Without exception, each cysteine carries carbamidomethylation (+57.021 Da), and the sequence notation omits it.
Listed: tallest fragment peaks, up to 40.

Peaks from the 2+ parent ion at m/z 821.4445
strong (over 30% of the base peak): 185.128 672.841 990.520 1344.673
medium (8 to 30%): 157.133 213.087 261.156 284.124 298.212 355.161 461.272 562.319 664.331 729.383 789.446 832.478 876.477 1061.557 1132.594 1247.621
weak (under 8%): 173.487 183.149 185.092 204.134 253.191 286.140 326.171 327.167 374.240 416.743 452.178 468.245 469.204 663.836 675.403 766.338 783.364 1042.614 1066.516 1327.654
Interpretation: ALLPDAANSNITSIGGK (confidence 99%)
Modifications: none; Chemical formula: C70H120N20O25; Calculated monoisotopic mass: 1640.8733 Da; Precursor mass error: +0.7 ppm; Intensity explained: 90%; Cleavages seen: 14 of 16; Measured neutral mass: 1640.874 Da; Termini: one end was not made by the enzyme; Order not shown by the fragments: A1-L2, G16-K17
Assignments:
157.13  a2
185.09  internal-PD-CO
185.13  b2
204.13  y2
213.09  internal-PD
261.16  y3
284.12  internal-PDA
298.21  b3
326.17  internal-LPD
355.16  internal-PDAA
374.24  y4
461.27  y5
469.20  internal-PDAAN
562.32  y6
663.84  y14-H2O^2
664.33  y14-NH3^2
672.84  y14^2
675.40  y7
729.38  y15^2
789.45  y8
876.48  y9
990.52  y10
1061.56  y11
1132.59  y12
1247.62  y13
1327.65  y14-NH3
1344.67  y14

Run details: The peptides come from proteins digested with trypsin. Peptides were fragmented with HCD and the spectra were recorded on Orbitrap Fusion.